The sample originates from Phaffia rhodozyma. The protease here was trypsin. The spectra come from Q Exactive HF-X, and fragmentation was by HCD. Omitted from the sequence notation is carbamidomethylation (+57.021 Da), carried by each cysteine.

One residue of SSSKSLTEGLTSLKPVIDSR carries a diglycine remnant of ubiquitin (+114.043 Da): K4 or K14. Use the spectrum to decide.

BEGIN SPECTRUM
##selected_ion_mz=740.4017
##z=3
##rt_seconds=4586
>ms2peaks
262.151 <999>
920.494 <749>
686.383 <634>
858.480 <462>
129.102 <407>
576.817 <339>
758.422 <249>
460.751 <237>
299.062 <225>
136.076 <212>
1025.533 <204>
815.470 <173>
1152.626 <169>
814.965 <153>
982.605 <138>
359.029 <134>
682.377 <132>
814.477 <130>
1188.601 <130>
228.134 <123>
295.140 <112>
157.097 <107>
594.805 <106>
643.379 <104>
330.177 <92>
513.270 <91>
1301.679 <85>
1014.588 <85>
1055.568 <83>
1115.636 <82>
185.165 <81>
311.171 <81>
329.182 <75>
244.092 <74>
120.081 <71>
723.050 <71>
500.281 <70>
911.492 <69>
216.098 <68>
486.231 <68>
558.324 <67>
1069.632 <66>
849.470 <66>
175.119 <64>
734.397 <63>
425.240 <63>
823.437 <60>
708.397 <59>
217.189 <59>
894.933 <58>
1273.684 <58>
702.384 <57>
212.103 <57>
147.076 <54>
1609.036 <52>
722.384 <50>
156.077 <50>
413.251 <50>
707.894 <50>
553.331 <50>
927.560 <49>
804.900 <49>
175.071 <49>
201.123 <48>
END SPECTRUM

The site that agrees with y14++ at 758.422, y15++ at 814.965 and y16++ at 858.480 is K4 and not K14. Answer: K4 (SSSK[+114.0429]SLTEGLTSLKPVIDSR).

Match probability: 0.99
Assignments:
  147.076 a2
  175.071 b2
  175.119 y1
  244.092 b3-H2O
  262.151 y2
  425.240 internal-PVID
  486.231 b4-H2O
  558.324 y10++
  643.379 y12++
  682.377 y18+++
  686.383 y6
  707.894 y13++
  708.397 y13++ 13C
  734.397 prec-H2O+++
  758.422 y14++
  814.477 y7
  814.965 y15++
  815.470 y15++ 13C
  849.470 y16-H2O++
  858.480 y16++
  927.560 y8
  1014.588 y9
  1115.636 y10